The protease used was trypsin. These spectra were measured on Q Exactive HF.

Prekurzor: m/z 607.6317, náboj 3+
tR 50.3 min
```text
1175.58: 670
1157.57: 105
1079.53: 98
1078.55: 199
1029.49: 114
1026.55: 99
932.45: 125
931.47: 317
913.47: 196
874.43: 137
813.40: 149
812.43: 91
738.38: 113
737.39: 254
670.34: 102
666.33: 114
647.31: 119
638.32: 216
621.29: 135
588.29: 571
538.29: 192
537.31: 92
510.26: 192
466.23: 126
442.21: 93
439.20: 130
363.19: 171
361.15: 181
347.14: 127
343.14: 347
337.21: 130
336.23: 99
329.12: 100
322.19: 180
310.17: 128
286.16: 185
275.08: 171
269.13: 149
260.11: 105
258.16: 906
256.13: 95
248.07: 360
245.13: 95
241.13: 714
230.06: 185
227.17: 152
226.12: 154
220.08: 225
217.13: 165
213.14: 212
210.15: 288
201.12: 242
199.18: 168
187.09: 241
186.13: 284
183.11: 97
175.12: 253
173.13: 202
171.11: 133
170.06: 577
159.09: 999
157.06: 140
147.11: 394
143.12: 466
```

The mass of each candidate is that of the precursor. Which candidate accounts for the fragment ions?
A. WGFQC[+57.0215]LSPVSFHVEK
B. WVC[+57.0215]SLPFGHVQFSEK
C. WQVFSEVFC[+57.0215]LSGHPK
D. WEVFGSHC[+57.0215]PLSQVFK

B; WVC[+57.0215]SLPFGHVQFSEK. Count the b and y ions that match: 1 for A, 12 for B, 1 for C and 1 for D.

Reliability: 0.99
Assigned peaks:
147.11	y1
363.19	y3
510.26	y4
638.32	y5
737.39	y6
874.43	y7
931.47	y8
466.23	y8++
1078.55	y9
1175.58	y10
588.29	y10++
286.16	b2
621.29	y5-NH3
1157.57	y10-H2O
647.31	b11-H2O++
258.16	a2
343.14	int(C[+57.0215]SL-H2O)
361.15	int(C[+57.0215]SL)
666.33	int(PFGHVQ)
159.09	W immonium